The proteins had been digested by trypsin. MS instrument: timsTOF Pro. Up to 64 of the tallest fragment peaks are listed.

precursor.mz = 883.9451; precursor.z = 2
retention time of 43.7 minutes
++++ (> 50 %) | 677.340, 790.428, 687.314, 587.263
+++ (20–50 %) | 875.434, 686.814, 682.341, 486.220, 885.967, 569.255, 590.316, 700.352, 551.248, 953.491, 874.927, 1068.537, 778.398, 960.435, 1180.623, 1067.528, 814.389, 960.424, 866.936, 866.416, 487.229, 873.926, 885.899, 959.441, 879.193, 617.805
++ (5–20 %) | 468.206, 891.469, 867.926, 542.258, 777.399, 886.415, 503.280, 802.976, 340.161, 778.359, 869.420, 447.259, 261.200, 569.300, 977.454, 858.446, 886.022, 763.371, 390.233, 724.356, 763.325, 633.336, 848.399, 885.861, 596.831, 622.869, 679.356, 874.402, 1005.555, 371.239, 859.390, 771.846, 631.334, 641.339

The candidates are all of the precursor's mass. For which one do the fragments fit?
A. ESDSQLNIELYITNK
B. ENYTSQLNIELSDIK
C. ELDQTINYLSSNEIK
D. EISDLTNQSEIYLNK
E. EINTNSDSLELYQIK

ELDQTINYLSSNEIK, labeled C. b and y ions matched: 0 for A, 0 for B, 13 for C, 0 for D and 0 for E.

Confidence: confident, 99%
Explained peaks: 468.206 [b4-18] | 486.220 [b4] | 503.280 [y4] | 569.255 [b5-18] | 587.263 [b5] | 590.316 [y5] | 641.339 [y11^2] | 677.340 [y6] | 682.341 [b6-18] | 700.352 [b6] | 790.428 [y7] | 814.389 [b7] | 874.927 [precursor-18^2] | 875.434 [precursor-17^2] | 953.491 [y8] | 959.441 [b8-18] | 960.435 [b8-17] | 977.454 [b8] | 1067.528 [y9] | 1068.537 [y9 13C] | 1180.623 [y10]